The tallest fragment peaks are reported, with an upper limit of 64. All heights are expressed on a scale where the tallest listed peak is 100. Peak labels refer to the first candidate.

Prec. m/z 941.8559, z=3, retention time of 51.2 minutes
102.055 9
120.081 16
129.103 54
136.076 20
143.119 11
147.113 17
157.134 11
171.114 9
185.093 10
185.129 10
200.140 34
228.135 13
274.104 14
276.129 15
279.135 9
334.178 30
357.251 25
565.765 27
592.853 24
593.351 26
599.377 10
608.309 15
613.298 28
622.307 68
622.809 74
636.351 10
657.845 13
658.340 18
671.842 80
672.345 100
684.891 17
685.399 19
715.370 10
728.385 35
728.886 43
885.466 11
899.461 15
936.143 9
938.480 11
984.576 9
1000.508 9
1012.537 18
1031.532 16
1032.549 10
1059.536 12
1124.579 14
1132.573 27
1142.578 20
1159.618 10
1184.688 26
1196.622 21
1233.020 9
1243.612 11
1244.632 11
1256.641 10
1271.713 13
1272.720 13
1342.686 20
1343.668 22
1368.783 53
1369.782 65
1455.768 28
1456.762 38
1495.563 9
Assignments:
147.113 y1 +K
357.251 y3 +PL
599.377 y5 +EL
1184.688 y10
592.853 y10^2+
1271.713 y11 +S
1368.783 y12 +P
684.891 y12^2+
185.129 b2 +AL
565.765 b10^2+
1243.612 b11 +L
622.307 b11^2+
1342.686 b12 +V
671.842 b12^2+
1455.768 b13 +L
728.385 b13^2+
129.103 y1-H2O
613.298 b11-H2O^2+
157.134 a2
715.370 internal PFDLIE
102.055 immonium E
120.081 immonium F
593.351 y10^2+ 13C
622.809 b11^2+ 13C
672.345 b12^2+ 13C
685.399 y12^2+ 13C
728.886 b13^2+ 13C
1272.720 y11 13C
1369.782 y12 13C
1456.762 b13 13C
Leading candidate: ALTSHDDRFSLVLPSPFDLIELPLK
Estimated confidence: 90%
Explained intensity: 66%
Bonds covered: 10 of 24
Protein: CBS domain-containing protein (MMP0278, Q6M0J2)
Measured neutral mass: 2822.546 Da

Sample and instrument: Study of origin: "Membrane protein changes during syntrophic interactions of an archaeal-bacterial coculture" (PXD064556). Organisms in this study: Nitratidesulfovibrio vulgaris str. Hildenborough and Methanococcus maripaludis S2. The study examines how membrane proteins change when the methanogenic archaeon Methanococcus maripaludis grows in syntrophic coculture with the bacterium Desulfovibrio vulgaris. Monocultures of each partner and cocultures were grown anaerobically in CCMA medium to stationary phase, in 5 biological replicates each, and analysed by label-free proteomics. Peptides were generated by digestion with trypsin. Data were collected with HCD fragmentation on Orbitrap Exploris 480.